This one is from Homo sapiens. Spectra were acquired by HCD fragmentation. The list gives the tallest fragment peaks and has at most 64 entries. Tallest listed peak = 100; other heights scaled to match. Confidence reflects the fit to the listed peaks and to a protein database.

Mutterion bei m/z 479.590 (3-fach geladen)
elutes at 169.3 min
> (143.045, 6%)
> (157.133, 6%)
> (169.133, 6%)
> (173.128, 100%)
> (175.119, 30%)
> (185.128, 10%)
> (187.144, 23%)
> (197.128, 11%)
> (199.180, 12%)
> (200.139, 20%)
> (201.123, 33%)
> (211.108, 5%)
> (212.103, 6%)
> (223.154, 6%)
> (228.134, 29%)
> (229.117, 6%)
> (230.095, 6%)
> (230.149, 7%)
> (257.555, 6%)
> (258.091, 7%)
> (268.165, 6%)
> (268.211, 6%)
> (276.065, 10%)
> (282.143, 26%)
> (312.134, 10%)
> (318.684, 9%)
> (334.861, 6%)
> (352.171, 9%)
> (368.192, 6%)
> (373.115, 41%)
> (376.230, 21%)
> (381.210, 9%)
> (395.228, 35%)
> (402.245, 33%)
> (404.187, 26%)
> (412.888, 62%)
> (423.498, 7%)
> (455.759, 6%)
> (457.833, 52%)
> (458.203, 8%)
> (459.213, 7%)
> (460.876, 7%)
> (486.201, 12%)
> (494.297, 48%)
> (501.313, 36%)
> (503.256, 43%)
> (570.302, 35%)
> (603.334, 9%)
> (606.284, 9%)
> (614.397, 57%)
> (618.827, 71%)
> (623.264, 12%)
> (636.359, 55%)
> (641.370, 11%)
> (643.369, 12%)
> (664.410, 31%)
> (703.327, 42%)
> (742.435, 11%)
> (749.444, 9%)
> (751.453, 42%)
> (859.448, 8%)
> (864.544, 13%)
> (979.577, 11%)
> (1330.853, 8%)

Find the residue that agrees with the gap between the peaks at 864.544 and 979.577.
The difference is 115.033, which corresponds to aspartate (D), residue mass 115.027.

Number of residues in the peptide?
Number of residues: 12.

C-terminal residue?
R (arginine).

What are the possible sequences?
SLPC(+57.02)DIHLVNLR (confidence 90%)

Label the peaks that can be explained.
173.128 a2 | 175.119 y1 | 201.123 b2 | 373.115 internal PC(+57.02)D | 376.230 y6++ | 402.245 y3 | 412.888 y10+++ | 458.203 b4 | 486.201 internal LPC(+57.02)D | 501.313 y4 | 570.302 y9++ | 614.397 y5 | 618.827 y10++ | 623.264 internal PC(+57.02)DIH | 751.453 y6 | 864.544 y7 | 979.577 y8